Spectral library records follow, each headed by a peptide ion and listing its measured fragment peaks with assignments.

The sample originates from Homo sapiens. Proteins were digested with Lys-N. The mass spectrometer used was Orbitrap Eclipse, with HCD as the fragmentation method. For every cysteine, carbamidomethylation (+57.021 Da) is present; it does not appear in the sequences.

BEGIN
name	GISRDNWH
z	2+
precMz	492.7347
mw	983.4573
m/z          Int. (%)     Annotation
--------------------------------------
961.51       5.68
905.47       4.97
830.41       11.86
829.39       26.28        b7
814.37       15.67        y6
801.40       79.59        a7
797.34       9.22         y6-NH3
796.40       5.21
668.42       19.10
643.32       32.78        b6
615.32       7.17
609.82       21.07
609.33       12.49
570.36       4.85
569.35       29.77
545.30       8.27
529.27       10.95        b5
498.31       8.50
484.22       6.93         precursor-NH3(2+)
483.80       22.14
469.74       11.44
464.73       4.55
457.35       5.33
457.28       58.25
448.78       5.70
448.28       11.02
428.28       17.87
401.20       9.97
392.76       9.51
342.15       5.64         y2
300.16       8.03
281.80       4.21
246.16       5.18
229.05       12.47
229.01       11.62
187.07       4.91
183.70       4.95
171.11       8.69         b2
170.06       4.22
159.09       15.52        immonium W
156.09       7.23
156.08       100.00       y1
143.12       40.13        a2
141.10       8.96
133.06       4.68
130.06       4.77
129.10       27.78
120.08       6.31
END
Assignment confidence: high

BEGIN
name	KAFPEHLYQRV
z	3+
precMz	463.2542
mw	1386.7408
m/z          Int. (%)     Annotation
--------------------------------------
1090.55      3.01
1041.55      6.71         y8
989.51       3.60
945.48       2.15
944.49       4.71         y7
815.45       7.50         y6
808.44       6.83
803.44       3.43
798.45       57.47
780.44       1.99
732.40       2.84
710.36       2.17         b6
699.38       100.00
699.26       1.97
682.36       2.35
681.37       3.45
678.39       15.42        y5
630.33       3.54         y10(2+)
594.81       7.61         y9(2+)
586.30       24.18        y9-NH3(2+)
579.32       3.59
573.30       4.41         b5
565.31       19.12        y4
556.28       2.59         b5-NH3
545.78       3.87
545.28       2.51
536.77       6.94
521.28       20.43        y8(2+)
512.77       1.99
485.25       6.25
471.74       5.24
468.22       2.45
466.24       3.25
461.28       2.11
457.58       3.36         precursor-NH3(3+)
455.26       9.61
454.77       2.46
431.71       3.38
424.56       2.91
408.23       11.16        y6(2+)
402.25       3.59         y3
364.16       3.08         internal-PEH
355.68       3.45         b6(2+)
347.17       3.55         b6-NH3(2+)
341.26       2.08
251.15       2.01
229.03       2.05
228.17       4.24
227.10       2.72
219.14       2.33
211.14       4.69
210.16       3.07
199.11       2.37
197.16       2.55
191.12       5.27
187.14       2.15
183.15       9.69
175.12       4.85
159.08       1.98
155.12       3.30
142.05       2.22
136.08       5.93         immonium Y
129.10       75.39
120.08       6.88         immonium F
END
Assignment confidence: high

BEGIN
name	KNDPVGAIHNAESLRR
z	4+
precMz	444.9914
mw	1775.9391
m/z          Int. (%)     Annotation
--------------------------------------
1057.12      4.29
725.39       13.73
724.38       5.94
710.39       18.55        y13(2+)
682.36       8.07         b7
668.36       9.04
661.87       24.48        y12(2+)
612.33       100.00       y11(2+)
611.32       9.86         b6
603.82       7.01         y11-NH3(2+)
602.32       5.37
583.82       7.60         y10(2+)
548.31       11.86        y9(2+)
491.76       42.33        y8(2+)
483.24       7.90
473.93       15.11        y13(3+)
455.23       9.48         b4
440.73       10.93        precursor-NH3(4+)
439.24       6.23
436.48       8.13
429.09       16.38
423.23       23.65        y7(2+)
420.20       4.43
408.56       7.88         y11(3+)
387.87       5.74
366.21       10.11        y6(2+)
359.03       97.07
358.17       11.02        b3
355.22       7.92
341.22       4.15         internal-VGAI
341.02       31.18
337.19       4.30
328.18       18.63        y8(3+)
310.02       4.60
297.16       5.16         b6-H2O(2+)
284.14       8.64
266.17       3.92         y4(2+)
252.11       4.21         internal-HN
229.02       13.35
224.97       4.31
221.09       5.57
213.09       4.49         internal-DP
176.88       3.84
175.12       11.16        y1
169.13       9.76
167.06       8.73
156.08       5.18
149.04       12.78
147.08       7.18
141.10       5.90
136.08       19.91
130.05       7.68
129.10       31.13
120.08       8.53
END
Assignment confidence: high